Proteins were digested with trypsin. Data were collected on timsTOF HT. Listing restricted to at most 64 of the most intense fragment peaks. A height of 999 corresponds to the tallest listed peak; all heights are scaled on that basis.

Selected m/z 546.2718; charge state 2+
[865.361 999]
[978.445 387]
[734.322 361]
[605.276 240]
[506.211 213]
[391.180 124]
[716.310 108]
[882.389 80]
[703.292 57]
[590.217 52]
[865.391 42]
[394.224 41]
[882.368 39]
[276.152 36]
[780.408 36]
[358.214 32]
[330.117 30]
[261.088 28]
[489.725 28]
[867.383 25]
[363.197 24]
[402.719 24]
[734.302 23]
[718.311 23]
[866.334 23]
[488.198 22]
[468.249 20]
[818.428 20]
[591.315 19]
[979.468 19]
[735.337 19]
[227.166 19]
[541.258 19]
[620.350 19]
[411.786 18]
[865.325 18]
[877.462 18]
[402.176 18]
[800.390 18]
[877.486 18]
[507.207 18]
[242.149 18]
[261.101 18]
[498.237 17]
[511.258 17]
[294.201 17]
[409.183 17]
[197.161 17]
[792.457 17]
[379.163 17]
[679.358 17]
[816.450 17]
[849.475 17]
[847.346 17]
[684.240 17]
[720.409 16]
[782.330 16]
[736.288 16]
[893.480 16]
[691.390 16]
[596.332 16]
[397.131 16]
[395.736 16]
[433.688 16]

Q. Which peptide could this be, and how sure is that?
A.
1. ILMEVDDEK: very high

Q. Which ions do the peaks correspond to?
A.
- 261.09: internal-ME
- 276.15: y2
- 358.21: b3
- 391.18: y3
- 488.20: y4-H2O
- 489.73: y8(2+)
- 506.21: y4
- 605.28: y5
- 716.31: y6-H2O
- 734.32: y6
- 847.35: y7-H2O
- 865.36: y7
- 978.45: y8

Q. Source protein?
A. NAD(P)H-quinone oxidoreductase subunit I, chloroplastic (NEF87_000190, A0ABY6HK54), residues 191 to 199.

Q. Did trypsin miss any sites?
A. No missed cleavages.